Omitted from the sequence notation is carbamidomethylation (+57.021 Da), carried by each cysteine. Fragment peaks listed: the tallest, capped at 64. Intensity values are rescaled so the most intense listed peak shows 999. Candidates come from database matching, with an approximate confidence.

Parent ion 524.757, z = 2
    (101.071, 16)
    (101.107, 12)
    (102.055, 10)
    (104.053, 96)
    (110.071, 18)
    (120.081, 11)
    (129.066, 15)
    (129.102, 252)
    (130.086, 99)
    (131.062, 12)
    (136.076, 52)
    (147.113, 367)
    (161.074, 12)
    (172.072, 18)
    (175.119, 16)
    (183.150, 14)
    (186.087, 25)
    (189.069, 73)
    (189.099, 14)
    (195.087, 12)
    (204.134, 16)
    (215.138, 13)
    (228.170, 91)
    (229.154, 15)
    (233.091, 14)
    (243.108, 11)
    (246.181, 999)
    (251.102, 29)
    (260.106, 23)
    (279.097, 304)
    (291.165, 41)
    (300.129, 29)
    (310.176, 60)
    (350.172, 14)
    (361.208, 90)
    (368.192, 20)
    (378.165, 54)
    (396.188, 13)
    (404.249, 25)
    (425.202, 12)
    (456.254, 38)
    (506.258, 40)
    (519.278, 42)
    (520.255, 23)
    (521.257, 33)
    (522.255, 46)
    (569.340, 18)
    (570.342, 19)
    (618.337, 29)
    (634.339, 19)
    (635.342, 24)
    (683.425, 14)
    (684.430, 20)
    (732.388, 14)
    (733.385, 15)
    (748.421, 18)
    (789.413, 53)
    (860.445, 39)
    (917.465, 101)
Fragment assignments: immonium K = 101.107 | immonium M = 104.053 | y1-H2O+ = 129.102 | y1-NH3+ = 130.086 | y1+ = 147.113 | a2+ = 161.074 | int. GAG = 186.087 | b2+ = 189.069 | y2+ = 204.134 | int. AGN = 243.108 | b3+ = 260.106 | y3+ = 291.165 | int. GAGN = 300.129 | y4+ = 404.249 | y5+ = 519.278 | y7+ = 732.388 | y8+ = 789.413 | y9+ = 860.445 | y10+ = 917.465
Putative peptide: MGAGNVDISGK (prob. 0.99)
Formula: C42H73N13O16S
Intensity explained: 37%
Cleavages seen: 9 of 10
Observed mass: 1047.499 Da
Specificity: one end was not made by the enzyme

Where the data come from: Enzyme: trypsin. How were the ions fragmented? By HCD.